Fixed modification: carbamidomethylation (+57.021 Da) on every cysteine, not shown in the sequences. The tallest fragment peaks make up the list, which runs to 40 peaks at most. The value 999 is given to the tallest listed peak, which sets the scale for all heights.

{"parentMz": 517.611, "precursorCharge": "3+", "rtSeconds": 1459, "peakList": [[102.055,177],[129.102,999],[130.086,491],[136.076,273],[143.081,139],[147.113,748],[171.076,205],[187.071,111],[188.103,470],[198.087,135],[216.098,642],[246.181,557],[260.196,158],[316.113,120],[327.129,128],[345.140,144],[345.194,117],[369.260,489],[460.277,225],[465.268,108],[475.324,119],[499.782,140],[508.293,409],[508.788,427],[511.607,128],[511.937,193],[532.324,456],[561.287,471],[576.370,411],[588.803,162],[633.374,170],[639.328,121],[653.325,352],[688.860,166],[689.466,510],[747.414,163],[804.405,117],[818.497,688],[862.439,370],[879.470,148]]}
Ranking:
1. RLVYTNDKGEEVK - 99%
Formula: C67H111N19O23 | Share of listed intensity explained: 66% | Measured neutral mass: 1549.811 Da | Order taken from the database: R1-V3, G9-E10
Annotated peaks: 102.055 immonium E, 129.102 y1-H2O, 130.086 y1-NH3, 136.076 immonium Y, 147.113 y1, 187.071 int GE, 188.103 int TN-CO, 198.087 int TN-H2O, 216.098 int TN, 246.181 y2, 316.113 int GEE, 345.194 y6²⁺, 369.260 b3, 511.607 parent-H2O³⁺, 511.937 parent-NH3³⁺, 532.324 b4, 561.287 y5, 588.803 b10²⁺, 633.374 b5, 653.325 b11²⁺, 688.860 y12-H2O²⁺, 747.414 b6, 804.405 y7, 862.439 b7

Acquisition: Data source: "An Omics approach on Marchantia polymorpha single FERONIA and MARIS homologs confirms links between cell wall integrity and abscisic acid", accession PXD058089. The sample was sourced from Marchantia polymorpha. The sample: run type: fraction series; material: thallus with rhizoids; pooled conditions: Tak-1, Tak-2, Mpfer-1, Mpmri-1; extract: strong cation exchange fractionation; fraction: SCX fraction 8. Digestion of the proteins employed trypsin. The instrument was Q Exactive Plus, and the fragmentation method was HCD.